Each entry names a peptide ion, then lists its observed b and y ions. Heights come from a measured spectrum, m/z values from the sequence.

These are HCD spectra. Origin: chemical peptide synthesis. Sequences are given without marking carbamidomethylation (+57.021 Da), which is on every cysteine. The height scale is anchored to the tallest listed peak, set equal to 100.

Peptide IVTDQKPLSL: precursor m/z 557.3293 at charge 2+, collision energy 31
132.1019 13 y1
213.1598 59 b2
219.1339 20 y2
314.2074 5 b3
429.2708 34 y4
451.2531 4 y8++
491.7820 11 b9++
500.7873 3 y9++
557.3657 25 y5
685.4243 24 y6
782.4407 4 b7
800.4512 18 y7
895.5247 2 b8
901.4989 100 y8
982.5568 4 b9
1000.5673 11 y9

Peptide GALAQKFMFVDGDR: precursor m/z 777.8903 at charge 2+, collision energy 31
175.1190 42 y1
242.1499 60 b3
313.1870 40 b4
347.1674 68 y3
441.2456 10 b5
462.1943 28 y4
557.7711 9 y9++
561.2627 18 y5
621.8004 9 y10++
657.3190 21 y11++
708.3311 37 y6
713.8610 11 y12++
716.4090 14 b7
749.3796 11 y13++
839.3716 46 y7
847.4495 11 b8
986.4400 100 y8
1114.5350 57 y9
1208.6133 3 b11
1242.5936 28 y10
1313.6307 15 y11
1380.6616 3 b13

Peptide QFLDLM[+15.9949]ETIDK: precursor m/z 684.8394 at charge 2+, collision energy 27
147.1128 24 y1
262.1397 55 y2
276.1343 40 b2
375.2238 19 y3
376.6784 2 y6++
389.2183 20 b3
433.2204 11 y7++
476.2715 29 y4
490.7339 6 y8++
504.2453 5 b4
547.2759 24 y9++
605.3141 33 y5
617.3293 13 b5
620.8101 5 y10++
752.3495 64 y6
865.4335 53 y7
893.4073 1 b7
980.4605 100 y8
1093.5446 70 y9
1222.5660 2 b10
1240.6129 7 y10

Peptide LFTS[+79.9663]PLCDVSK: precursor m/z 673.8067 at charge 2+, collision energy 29
147.1128 30 y1
234.1448 29 y2
261.1598 74 b2
333.2133 15 y3
362.2074 32 b3
409.7075 11 y7++
448.2402 17 y4
543.7305 14 y9++
608.2708 39 y5
617.2647 17 y10++
721.3549 15 y6
818.4077 100 y7
985.4060 16 y8
1086.4537 43 y9

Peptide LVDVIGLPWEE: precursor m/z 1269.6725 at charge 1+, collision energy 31
213.1598 8 b2
277.1030 2 y2
328.1867 30 b3
427.2551 12 b4
463.1823 11 y3
540.3392 1 b5
560.2351 100 y4
597.3607 28 b6
673.3192 8 y5
710.4447 3 b7

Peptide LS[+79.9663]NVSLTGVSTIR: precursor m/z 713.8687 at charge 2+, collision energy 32
175.1190 7 y1
281.0897 3 b2
288.2030 3 y2
389.2507 4 y3
395.1326 2 b3
476.2827 21 y4
494.2010 2 b4
575.3511 7 y5
632.3726 50 y6
733.4203 79 y7
846.5043 35 y8
933.5364 100 y9
1032.6047 11 y10
1146.6477 4 y11

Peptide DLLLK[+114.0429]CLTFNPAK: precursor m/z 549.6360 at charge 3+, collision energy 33
147.1128 17 y1
218.1499 8 y2
229.1183 100 b2
315.2027 77 y3
342.2024 36 b3
429.2456 30 y4
455.2864 5 b4
475.7419 2 y8++
576.3140 45 y5
596.8108 73 y9++
653.3528 56 y10++
677.3617 86 y6
697.4243 3 b5
709.8948 31 y11++
766.4369 2 y12++
790.4457 39 y7
857.4550 6 b6
950.4764 79 y8
1192.6143 16 y9
1305.6984 2 y10